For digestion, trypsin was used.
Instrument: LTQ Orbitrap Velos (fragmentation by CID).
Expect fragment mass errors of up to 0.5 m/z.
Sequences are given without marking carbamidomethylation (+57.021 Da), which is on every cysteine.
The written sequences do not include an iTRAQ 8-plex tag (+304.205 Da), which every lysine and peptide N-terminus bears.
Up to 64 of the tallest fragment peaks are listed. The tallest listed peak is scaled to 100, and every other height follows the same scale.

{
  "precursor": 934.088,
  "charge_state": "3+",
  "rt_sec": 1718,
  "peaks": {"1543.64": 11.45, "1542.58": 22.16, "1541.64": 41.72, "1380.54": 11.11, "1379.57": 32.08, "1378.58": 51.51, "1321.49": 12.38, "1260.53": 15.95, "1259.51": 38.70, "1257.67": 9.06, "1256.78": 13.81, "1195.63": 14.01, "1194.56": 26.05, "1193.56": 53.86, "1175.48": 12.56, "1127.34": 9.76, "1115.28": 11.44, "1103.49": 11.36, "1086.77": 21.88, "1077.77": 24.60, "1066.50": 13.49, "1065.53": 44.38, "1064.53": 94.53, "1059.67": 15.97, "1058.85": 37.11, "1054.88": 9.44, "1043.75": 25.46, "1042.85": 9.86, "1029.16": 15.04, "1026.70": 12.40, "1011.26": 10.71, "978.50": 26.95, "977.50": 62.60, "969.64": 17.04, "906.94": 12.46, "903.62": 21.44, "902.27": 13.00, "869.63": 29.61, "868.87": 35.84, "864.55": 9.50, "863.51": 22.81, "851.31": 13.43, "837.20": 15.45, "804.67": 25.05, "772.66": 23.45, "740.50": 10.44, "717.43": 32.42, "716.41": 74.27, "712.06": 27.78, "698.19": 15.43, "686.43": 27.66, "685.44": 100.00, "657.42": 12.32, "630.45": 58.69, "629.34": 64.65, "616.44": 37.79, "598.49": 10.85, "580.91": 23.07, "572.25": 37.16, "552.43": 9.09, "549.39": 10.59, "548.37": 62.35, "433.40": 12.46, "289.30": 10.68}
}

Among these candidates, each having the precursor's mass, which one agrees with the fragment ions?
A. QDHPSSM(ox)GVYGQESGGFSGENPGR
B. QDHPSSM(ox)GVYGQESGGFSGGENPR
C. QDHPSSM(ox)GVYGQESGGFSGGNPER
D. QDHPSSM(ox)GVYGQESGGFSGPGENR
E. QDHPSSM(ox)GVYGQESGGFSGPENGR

(D)
Matched b and y ions stand at 29 for A, 29 for B, 29 for C, 31 for D and 29 for E.

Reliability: 99%
Peak labels: 289.30 y(2) +NR, 572.25 y(5) +PGE, 629.34 y(6) +G, 716.41 y(7) +S, 863.51 y(8) +F, 977.50 y(10) +GG, 1064.53 y(11) +S, 1193.56 y(12) +E, 1321.49 y(13) +Q, 1378.58 y(14) +G, 1541.64 y(15) +Y, 1058.85 y(21) 2+, 1127.34 y(22) 2+ +H, 433.40 b(1) +Q, 548.37 b(2) +D, 685.44 b(3) +H, 1103.49 b(7), 552.43 b(7) 2+, 580.91 b(8) 2+ +G, 1259.51 b(9) +V, 712.06 b(10) 2+ +Y, 740.50 b(11) 2+ +G, 804.67 b(12) 2+ +Q, 868.87 b(13) 2+ +E, 969.64 b(16) 2+ +SGG, 1086.77 b(18) 2+ +FS, 1115.28 b(19) 2+ +G, 1256.78 b(22) 2+ +PGE, 903.62 b(14)-H2O 2+, 1077.77 b(18)-H2O 2+, 657.42 a(3), 549.39 b(2) isotope, 686.43 b(3) isotope, 717.43 y(7) isotope, 864.55 y(8) isotope, 978.50 y(10) isotope, 1065.53 y(11) isotope, 1194.56 y(12) isotope, 1260.53 b(9) isotope, 1379.57 y(14) isotope, 1542.58 y(15) isotope